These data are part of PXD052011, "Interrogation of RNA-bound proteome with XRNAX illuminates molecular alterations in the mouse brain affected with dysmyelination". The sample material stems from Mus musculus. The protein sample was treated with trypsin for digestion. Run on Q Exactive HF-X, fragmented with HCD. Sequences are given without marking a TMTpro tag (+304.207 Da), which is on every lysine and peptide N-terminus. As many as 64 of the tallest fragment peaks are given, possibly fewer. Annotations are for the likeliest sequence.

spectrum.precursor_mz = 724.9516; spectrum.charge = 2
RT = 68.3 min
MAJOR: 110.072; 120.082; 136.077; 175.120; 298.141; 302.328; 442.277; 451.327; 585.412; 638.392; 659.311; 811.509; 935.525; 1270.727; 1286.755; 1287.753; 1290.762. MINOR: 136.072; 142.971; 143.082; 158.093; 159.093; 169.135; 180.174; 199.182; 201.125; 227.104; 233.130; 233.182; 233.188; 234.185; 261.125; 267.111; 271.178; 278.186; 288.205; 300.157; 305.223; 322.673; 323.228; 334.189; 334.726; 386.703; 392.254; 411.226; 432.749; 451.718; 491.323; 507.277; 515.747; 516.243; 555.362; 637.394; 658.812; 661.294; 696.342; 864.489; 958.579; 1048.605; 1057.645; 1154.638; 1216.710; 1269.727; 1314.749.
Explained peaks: immonium F at 120.082 | y1-NH3 at 158.093 | y1 at 175.120 | y2-NH3 at 271.178 | y2 at 288.205 | internal PEA at 298.141 | b1 at 392.254 | internal PEAI at 411.226 | b2 at 491.323 | y5 at 585.412 | internal PEAIII at 637.394 | b3 at 638.392 | y7 at 811.509 | b5 at 864.489 | b6 at 935.525 | y8 at 958.579 | b7 at 1048.605 | y9 at 1057.645
Best hit: SVFPEAIIIR [0.99]
Mods: only the fixed ones
Chemical formula: C62[13C]7H114N14[15N]2O17
Error: +11.2 ppm
Share of listed intensity explained: 27%
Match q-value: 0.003
Organism: Mus musculus